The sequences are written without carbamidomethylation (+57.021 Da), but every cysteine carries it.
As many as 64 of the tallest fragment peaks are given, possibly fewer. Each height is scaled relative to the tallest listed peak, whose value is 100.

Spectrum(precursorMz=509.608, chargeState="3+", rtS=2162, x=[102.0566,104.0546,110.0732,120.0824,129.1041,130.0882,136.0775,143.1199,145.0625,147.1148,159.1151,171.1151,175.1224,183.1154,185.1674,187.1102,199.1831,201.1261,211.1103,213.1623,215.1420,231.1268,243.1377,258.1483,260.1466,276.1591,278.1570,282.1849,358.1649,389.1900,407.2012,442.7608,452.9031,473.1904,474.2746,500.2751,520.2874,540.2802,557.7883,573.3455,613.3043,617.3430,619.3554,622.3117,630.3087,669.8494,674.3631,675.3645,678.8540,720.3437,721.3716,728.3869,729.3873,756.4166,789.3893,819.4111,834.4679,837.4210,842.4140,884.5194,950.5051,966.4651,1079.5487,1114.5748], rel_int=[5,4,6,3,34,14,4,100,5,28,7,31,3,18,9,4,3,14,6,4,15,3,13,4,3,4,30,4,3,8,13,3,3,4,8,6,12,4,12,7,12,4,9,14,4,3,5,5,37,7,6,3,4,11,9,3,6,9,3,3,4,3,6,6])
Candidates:
  AVLEDDKHVIEMK | 80%
  GLLEDDKHVIEMK | 15%
More than one sequence is compatible with the scan.
Neutral mass: 1525.802 Da
Peak labels, assuming the first:
ion	m/z
y1 +K	147.11
y2 +M	278.16
y3 +E	407.20
y4 +I	520.29
y5 +V	619.36
y6 +H	756.42
y7 +K	884.52
y7++	442.76
y8++ +D	500.28
y9 +D	1114.57
y9++	557.79
y10++ +E	622.31
y11++ +L	678.85
y11+++	452.90
y12++ +V	728.39
b2 +AV	171.12
y1-H2O	129.10
y1-NH3	130.09
y2-H2O	260.15
y3-H2O	389.19
y10-H2O++	613.30
y11-H2O++	669.85
a2	143.12
int. VL-CO	185.17
int. VL	213.16
int. LE-CO	215.14
int. LE	243.14
int. LED	358.16
imm E	102.06
imm M	104.05
imm H	110.07

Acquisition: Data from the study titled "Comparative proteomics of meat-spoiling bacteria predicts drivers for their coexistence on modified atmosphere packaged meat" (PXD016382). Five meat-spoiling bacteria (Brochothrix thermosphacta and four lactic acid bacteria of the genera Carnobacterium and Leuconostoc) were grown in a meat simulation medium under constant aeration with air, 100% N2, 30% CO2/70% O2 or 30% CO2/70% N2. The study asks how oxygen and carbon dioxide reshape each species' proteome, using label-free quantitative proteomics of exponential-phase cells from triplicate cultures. Sample conditions: material: bacterial cells; medium: meat simulation medium; time: exponential growth phase. Digestion: trypsin. Peptides were fragmented with HCD and the spectra were recorded on Q Exactive HF-X.